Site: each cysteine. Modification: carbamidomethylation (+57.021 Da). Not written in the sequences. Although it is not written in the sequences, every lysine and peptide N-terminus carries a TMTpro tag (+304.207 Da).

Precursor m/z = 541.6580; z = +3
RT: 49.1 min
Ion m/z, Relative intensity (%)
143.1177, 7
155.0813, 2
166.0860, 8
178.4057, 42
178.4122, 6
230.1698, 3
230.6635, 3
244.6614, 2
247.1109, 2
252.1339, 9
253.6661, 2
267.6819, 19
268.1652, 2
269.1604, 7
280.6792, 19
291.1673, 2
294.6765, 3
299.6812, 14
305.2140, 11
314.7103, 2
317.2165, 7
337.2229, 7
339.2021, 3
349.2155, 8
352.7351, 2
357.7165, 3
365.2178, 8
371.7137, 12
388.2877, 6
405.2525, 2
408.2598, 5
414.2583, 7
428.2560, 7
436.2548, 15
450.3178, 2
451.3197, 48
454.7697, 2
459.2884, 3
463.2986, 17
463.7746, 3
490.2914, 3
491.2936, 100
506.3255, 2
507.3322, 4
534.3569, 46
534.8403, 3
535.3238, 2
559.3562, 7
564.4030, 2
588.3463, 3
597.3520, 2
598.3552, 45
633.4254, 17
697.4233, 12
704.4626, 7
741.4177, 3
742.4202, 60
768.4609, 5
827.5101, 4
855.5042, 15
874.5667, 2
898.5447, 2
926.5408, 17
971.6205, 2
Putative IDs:
1. WPPGLAVM[+15.9949]K 0.99
Precursor error: +0.6 ppm | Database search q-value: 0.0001 | Protein match: E3 ubiquitin-protein ligase RAD18 (RAD18, Q9NS91) | Protein positions: 9-17 | Organism: Homo sapiens | Order not fixed by the main ion series: P3-G4
Annotated peaks: internal PG at 155.0813 | internal VM[+15.9949] at 247.1109 | internal PPG at 252.1339 | y2-CH4SO^2 at 267.6819 | internal PGL at 268.1652 | y2-NH3^2 at 291.1673 | y2^2 at 299.6812 | whole tag at 305.2140 | y3-CH4SO^2 at 317.2165 | internal PGLA at 339.2021 | y3^2 at 349.2155 | internal PPGL at 365.2178 | internal PPGLA at 436.2548 | y1 at 451.3197 | a1 at 463.2986 | b1 at 491.2936 | y2-CH4SO at 534.3569 | internal PPGLAV at 535.3238 | b2 at 588.3463 | y2 at 598.3552 | y3-CH4SO at 633.4254 | y3 at 697.4233 | y4-CH4SO at 704.4626 | b4 at 742.4202 | y4 at 768.4609 | a5 at 827.5101 | b5 at 855.5042 | y6-CH4SO at 874.5667 | a6 at 898.5447 | b6 at 926.5408 | y7-CH4SO at 971.6205

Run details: Sample source (organism): Homo sapiens. Proteins were digested with trypsin. Fragment spectra were generated by HCD and measured on Orbitrap Fusion Lumos.